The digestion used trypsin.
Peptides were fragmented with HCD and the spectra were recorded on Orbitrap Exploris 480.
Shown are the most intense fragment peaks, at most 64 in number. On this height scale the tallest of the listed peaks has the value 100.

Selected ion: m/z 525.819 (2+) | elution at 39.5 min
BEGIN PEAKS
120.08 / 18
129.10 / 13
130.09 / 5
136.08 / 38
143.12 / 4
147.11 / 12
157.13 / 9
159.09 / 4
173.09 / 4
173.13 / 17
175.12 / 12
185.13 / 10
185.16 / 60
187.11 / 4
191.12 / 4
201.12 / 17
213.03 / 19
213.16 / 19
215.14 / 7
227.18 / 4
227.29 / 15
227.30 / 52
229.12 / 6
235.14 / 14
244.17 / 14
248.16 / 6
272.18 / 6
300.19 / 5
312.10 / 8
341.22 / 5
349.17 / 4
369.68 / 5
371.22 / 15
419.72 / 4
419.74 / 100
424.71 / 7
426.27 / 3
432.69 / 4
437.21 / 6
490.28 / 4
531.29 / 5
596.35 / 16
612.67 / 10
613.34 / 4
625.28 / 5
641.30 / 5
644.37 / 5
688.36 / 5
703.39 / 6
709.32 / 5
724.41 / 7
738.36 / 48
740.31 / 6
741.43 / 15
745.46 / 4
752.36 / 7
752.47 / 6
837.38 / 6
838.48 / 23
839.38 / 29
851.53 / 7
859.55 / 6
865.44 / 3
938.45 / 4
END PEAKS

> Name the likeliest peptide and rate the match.
VIPPLIENR - high, 99%

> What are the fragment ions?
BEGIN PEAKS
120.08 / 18 ?
129.10 / 13 ?
130.09 / 5 ?
136.08 / 38 ?
143.12 / 4 ?
147.11 / 12 ?
157.13 / 9 ?
159.09 / 4 ?
173.09 / 4 ?
173.13 / 17 ?
175.12 / 12 y1
185.13 / 10 ?
185.16 / 60 a2
187.11 / 4 ?
191.12 / 4 ?
201.12 / 17 ?
213.03 / 19 ?
213.16 / 19 b2
215.14 / 7 ?
227.18 / 4 ?
227.29 / 15 ?
227.30 / 52 ?
229.12 / 6 ?
235.14 / 14 ?
244.17 / 14 ?
248.16 / 6 ?
272.18 / 6 ?
300.19 / 5 ?
312.10 / 8 ?
341.22 / 5 ?
349.17 / 4 ?
369.68 / 5 ?
371.22 / 15 y6^2
419.72 / 4 ?
419.74 / 100 y7^2
424.71 / 7 ?
426.27 / 3 ?
432.69 / 4 ?
437.21 / 6 ?
490.28 / 4 ?
531.29 / 5 y4
596.35 / 16 ?
612.67 / 10 ?
613.34 / 4 ?
625.28 / 5 ?
641.30 / 5 ?
644.37 / 5 y5
688.36 / 5 ?
703.39 / 6 ?
709.32 / 5 ?
724.41 / 7 ?
738.36 / 48 ?
740.31 / 6 ?
741.43 / 15 y6
745.46 / 4 ?
752.36 / 7 ?
752.47 / 6 ?
837.38 / 6 ?
838.48 / 23 y7
839.38 / 29 ?
851.53 / 7 ?
859.55 / 6 ?
865.44 / 3 ?
938.45 / 4 ?
END PEAKS

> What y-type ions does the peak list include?
y1, y4, y5, y6 and y7.